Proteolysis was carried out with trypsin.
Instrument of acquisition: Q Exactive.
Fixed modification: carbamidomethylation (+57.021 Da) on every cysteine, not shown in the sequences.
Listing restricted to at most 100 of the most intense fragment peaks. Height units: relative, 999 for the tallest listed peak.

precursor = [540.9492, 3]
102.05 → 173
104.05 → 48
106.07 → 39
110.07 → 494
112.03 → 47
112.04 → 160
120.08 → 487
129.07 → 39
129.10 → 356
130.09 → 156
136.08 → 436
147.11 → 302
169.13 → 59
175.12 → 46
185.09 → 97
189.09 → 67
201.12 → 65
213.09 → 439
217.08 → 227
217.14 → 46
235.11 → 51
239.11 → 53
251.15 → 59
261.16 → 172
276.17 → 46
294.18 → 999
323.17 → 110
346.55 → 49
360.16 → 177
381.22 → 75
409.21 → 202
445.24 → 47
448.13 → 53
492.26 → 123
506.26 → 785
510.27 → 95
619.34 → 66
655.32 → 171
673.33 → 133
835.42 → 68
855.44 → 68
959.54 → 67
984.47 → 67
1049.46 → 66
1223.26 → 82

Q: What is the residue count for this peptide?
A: 14 residues long.

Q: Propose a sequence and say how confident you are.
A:
* SALHTYLSEIPDFK - 0.99

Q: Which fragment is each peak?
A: E immonium 102.05 | H immonium 110.07 | F immonium 120.08 | y1-H2O+ 129.10 | y1-NH3+ 130.09 | Y immonium 136.08 | y1+ 147.11 | PD-CO internal 185.09 | SE-CO internal 189.09 | LS internal 201.12 | PD internal 213.09 | SE internal 217.08 | HT internal 239.11 | LH internal 251.15 | y2-H2O+ 276.17 | y2+ 294.18 | PDF internal 360.16 | a4+ 381.22 | b4+ 409.21 | b5-H2O+ 492.26 | y4+ 506.26 | b5+ 510.27 | y5+ 619.34 | b6-H2O+ 655.32 | b6+ 673.33 | y7+ 835.42 | b8-H2O+ 855.44 | b9-H2O+ 984.47

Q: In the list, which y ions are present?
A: y1, y2, y4, y5 and y7.

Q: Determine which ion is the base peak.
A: The peak at m/z 294.18 is y2+: the last 2 residues (FK), charge 1+.

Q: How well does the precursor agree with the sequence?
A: The theoretical m/z is 540.9471, which gives an error of +3.8 ppm.

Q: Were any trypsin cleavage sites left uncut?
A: There are none.